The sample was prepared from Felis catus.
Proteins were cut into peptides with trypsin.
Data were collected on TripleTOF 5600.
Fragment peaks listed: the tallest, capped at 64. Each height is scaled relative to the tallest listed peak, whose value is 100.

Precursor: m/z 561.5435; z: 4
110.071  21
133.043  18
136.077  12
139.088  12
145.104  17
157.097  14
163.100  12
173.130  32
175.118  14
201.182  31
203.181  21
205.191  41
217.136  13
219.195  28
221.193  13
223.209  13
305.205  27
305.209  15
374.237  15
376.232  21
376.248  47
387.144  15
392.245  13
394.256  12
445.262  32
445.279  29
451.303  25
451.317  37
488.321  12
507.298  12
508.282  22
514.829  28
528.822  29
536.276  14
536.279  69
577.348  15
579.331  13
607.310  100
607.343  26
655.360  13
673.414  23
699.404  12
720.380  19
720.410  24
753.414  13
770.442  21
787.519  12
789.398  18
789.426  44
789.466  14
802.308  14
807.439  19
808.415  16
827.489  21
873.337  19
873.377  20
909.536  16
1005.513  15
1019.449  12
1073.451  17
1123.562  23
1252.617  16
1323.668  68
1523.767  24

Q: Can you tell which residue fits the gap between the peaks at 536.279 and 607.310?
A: Observed difference: 71.031. Matching residue: alanine (A). Residue mass: 71.037.

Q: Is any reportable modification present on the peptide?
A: Yes. On the peptide: an iTRAQ 8-plex tag on the N-terminus, carbamidomethylation on C2, carbamidomethylation on C10 and an iTRAQ 8-plex tag on K15.

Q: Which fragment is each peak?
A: 451.317 [y1 +K(+304.21)] | 1123.562 [y7] | 1252.617 [y8 +E] | 1323.668 [y9 +A] | 376.248 [b1 +(+304.21)-A] | 536.279 [b2 +C(+57.02)] | 607.310 [b3 +A] | 720.410 [b4 +L] | 807.439 [b5 +S] | 1523.767 [b11] | 789.426 [b5-H2O] | 508.282 [a2] | 579.331 [a3] | 133.043 [imm(C(cam))] | 305.209 [whole tag]

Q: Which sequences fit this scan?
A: (+304.21)-AC(+57.02)ALSIAESC(+57.02)RPGDK(+304.21) - 99%

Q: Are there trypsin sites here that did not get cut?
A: The peptide contains none.